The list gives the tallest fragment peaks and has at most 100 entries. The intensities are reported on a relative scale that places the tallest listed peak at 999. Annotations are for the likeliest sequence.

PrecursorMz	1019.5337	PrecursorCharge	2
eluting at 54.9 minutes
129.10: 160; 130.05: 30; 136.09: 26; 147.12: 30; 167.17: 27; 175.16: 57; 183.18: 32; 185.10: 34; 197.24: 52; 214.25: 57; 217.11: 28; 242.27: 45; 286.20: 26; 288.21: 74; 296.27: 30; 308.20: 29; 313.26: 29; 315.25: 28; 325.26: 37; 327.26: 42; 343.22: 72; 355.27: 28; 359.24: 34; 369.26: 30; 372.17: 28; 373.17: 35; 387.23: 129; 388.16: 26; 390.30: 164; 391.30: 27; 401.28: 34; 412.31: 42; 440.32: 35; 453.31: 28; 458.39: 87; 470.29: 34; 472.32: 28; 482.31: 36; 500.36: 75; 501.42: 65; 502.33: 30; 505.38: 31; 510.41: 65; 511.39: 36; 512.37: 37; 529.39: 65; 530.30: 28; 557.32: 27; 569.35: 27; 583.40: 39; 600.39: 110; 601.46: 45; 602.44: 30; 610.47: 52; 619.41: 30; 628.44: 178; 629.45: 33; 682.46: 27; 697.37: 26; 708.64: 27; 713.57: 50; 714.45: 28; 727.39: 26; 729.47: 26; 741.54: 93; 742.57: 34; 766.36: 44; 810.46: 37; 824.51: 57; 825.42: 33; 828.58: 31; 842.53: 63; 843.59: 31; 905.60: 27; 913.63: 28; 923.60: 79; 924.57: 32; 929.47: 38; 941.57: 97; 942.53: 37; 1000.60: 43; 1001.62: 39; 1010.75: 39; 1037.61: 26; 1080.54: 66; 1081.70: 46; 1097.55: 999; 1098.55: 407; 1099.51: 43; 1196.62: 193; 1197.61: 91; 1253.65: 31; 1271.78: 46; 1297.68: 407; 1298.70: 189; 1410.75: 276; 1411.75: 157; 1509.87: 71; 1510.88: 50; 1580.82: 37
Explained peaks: 136.09 immonium Y | 175.16 y1+ | 214.25 a2+ | 242.27 b2+ | 286.20 y2-NH3+ | 315.25 a3+ | 325.26 b3-H2O+ | 343.22 b3+ | 390.30 y3+ | 391.30 y3+ isotope | 440.32 b4-H2O+ | 458.39 b4+ | 505.38 y4+ | 512.37 b5-NH3+ | 529.39 b5+ | 530.30 b5+ isotope | 600.39 a6+ | 610.47 b6-H2O+ | 619.41 y5+ | 628.44 b6+ | 629.45 b6+ isotope | 713.57 a7+ | 741.54 b7+ | 742.57 b7+ isotope | 766.36 y6+ | 824.51 b8-H2O+ | 825.42 b8-H2O+ isotope | 842.53 b8+ | 843.59 b8+ isotope | 913.63 a9+ | 923.60 b9-H2O+ | 929.47 y7+ | 941.57 b9+ | 942.53 b9+ isotope | 1000.60 y8+ | 1080.54 y9-NH3+ | 1097.55 y9+ | 1098.55 y9+ isotope | 1196.62 y10+ | 1197.61 y10+ isotope | 1297.68 y11+ | 1298.70 y11+ isotope | 1410.75 y12+ | 1411.75 y12+ isotope | 1509.87 y13+ | 1510.88 y13+ isotope | 1580.82 y14+
Leading candidate: KITDAVITVPAYFNDSQR [99%]
Modified residues: none; Elemental formula: C91H144N24O29; Calculated mass: 2037.0531 Da; Error: -0.1 ppm; Share of listed intensity explained: 70%; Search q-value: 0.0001; From protein: Heat shock protein 70 (A0A913Y9W6); Residues: 138-155; Taxon: Exaiptasia diaphana; Observed mass: 2037.053 Da

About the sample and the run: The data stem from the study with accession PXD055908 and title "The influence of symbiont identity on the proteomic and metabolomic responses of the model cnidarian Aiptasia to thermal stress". The specimen is from Exaiptasia diaphana. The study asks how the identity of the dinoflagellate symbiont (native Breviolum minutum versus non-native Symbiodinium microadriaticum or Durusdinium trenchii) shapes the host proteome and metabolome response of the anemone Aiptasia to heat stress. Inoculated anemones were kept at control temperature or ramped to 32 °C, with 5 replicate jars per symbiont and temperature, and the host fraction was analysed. The sample: material: host tissue fraction (symbionts removed). Peptides were generated by digestion with trypsin. Fragmentation: HCD; instrument: Orbitrap Fusion Lumos. Fragment m/z values are accurate only to about 0.5.